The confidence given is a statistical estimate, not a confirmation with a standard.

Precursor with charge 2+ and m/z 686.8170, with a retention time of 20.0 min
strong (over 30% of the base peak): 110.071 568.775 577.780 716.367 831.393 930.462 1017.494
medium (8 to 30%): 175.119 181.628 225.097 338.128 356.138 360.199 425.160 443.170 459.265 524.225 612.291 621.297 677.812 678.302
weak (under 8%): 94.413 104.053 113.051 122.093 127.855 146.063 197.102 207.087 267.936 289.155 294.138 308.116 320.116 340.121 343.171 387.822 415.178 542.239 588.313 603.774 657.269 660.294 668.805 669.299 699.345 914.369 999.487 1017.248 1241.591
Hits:
1. MSHSVDQEVGQR, 99%
Calculated monoisotopic mass: 1371.6201 Da
Error: -0.5 ppm
Explained intensity: 89%
Cleavages seen: 10 of 11
Precursor neutral mass: 1371.619 Da
Matched peaks:
y1: 175.119
y3: 360.199
y4: 459.265
y5: 588.313
y6: 716.367
y7: 831.393
y8: 930.462
y9: 1017.494
y10^2+: 577.780
y11: 1241.591
y11^2+: 621.297
b3: 356.138
b4: 443.170
b5: 542.239
b6: 657.269
b8: 914.369
y3-NH3: 343.171
y6-NH3: 699.345
y9-H2O: 999.487
y10-H2O^2+: 568.775
y11-H2O^2+: 612.291
b3-H2O: 338.128
b4-H2O: 425.160
b5-H2O: 524.225
a4: 415.178
parent-H2O^2+: 677.812
parent-NH3^2+: 678.302
internal SH-CO: 197.102
internal SH-H2O: 207.087
internal SH: 225.097
immonium M: 104.053
immonium H: 110.071

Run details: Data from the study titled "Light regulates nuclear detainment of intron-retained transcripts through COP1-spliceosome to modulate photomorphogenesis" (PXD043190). Organism(s): Arabidopsis thaliana. The sample: genotype: DCS1 overexpression (YFP tag); treatment: immunoprecipitation bait DCS1 (YFP tag). Digestion protease: trypsin. These are HCD spectra acquired on Orbitrap Fusion.